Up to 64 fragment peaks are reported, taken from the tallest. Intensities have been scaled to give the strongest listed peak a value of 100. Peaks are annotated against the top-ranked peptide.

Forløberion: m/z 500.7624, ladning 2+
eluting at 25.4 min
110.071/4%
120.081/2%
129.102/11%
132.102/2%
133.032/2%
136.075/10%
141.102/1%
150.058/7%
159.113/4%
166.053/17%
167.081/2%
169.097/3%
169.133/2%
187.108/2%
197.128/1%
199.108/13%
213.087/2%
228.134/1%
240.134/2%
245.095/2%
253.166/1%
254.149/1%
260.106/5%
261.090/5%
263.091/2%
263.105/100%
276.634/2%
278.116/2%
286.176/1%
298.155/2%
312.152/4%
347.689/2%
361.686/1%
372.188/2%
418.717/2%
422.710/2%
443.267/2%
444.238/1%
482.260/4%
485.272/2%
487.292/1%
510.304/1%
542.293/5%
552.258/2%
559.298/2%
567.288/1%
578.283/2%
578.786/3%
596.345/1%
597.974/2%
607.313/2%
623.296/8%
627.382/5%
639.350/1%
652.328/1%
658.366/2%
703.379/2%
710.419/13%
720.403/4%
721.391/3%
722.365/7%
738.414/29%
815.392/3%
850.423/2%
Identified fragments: 166.053 (y1); 169.133 (internal-PV-CO); 197.128 (internal-PV); 199.108 (y2-CH4SO); 240.134 (b2-NH3); 245.095 (y2-H2O); 254.149 (internal-GPV); 263.105 (y2); 372.188 (b3); 485.272 (b4); 542.293 (b5); 639.350 (b6); 710.419 (a7); 720.403 (b7-H2O); 721.391 (b7-NH3); 738.414 (b7)
Proposed peptide: KQDLGPVPM(+15.99) (confidence 0.99)
Modified residues: oxidation on M9; Theoretical neutral mass: 999.5059 Da; Share of listed intensity explained: 59%; Taxon: Homo sapiens; Residues the ladder does not order: K1-D3

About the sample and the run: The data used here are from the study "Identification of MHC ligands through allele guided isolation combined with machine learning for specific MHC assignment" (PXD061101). Source organism: Homo sapiens. The sample: strain: LP-1; material: cell line MHC class I immunopeptides; extract: sequential acetonitrile elution (mix). The workflow contained no protease digestion step. MS2 spectra: HCD, acquired on Q Exactive.